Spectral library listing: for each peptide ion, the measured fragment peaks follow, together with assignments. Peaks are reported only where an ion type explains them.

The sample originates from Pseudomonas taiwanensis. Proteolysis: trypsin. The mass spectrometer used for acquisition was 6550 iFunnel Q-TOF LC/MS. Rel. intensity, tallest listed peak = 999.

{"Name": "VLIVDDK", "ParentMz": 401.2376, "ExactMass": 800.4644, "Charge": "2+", "m_z": [702.4036,589.3187,476.2356,377.1645,328.1835,326.2404,262.1385,227.1754,213.1592,199.1790,185.1639,147.1120,129.1003,86.0959,72.0802], "RelativeIntensity": [141,622,211,146,59,65,101,81,446,136,619,165,82,999,490], "label": ["y6+","y5+","y4+","y3+","int IVD","b3+","y2+","int LI","b2+","int LI-CO","a2+","y1+","y1-H2O+","imm L/I","imm V"]}
Match probability: 99%

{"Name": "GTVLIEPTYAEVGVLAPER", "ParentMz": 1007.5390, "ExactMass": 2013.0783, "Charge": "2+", "m_z": [1401.7440,1304.6914,1040.5779,974.5306,969.5403,919.9986,841.4969,840.4910,765.8924,741.4265,701.3761,613.3577,595.3470,484.3090,472.2511,466.3003,401.2150,371.2287,356.2175,353.2187,343.2318,326.2434,258.1445,243.1345,240.1326,175.1194,169.0978,86.0968,72.0806], "RelativeIntensity": [683,41,56,45,40,45,62,61,75,145,55,398,214,472,260,146,273,999,46,74,159,57,332,40,281,108,83,96,175], "label": ["y13+","y12+","y10+","b9+","y9+","y17-NH3++","y8+ iso1","y8+","y14++","y7+","y13++","b6+","b6-H2O+","b5+","y4+","b5-H2O+","y3+","b4+","int LIE","b4-H2O+","a4+","int VLI","b3+","int IE","b3-H2O+","y1+","int AP","imm L/I","imm V"]}
Match probability: 99%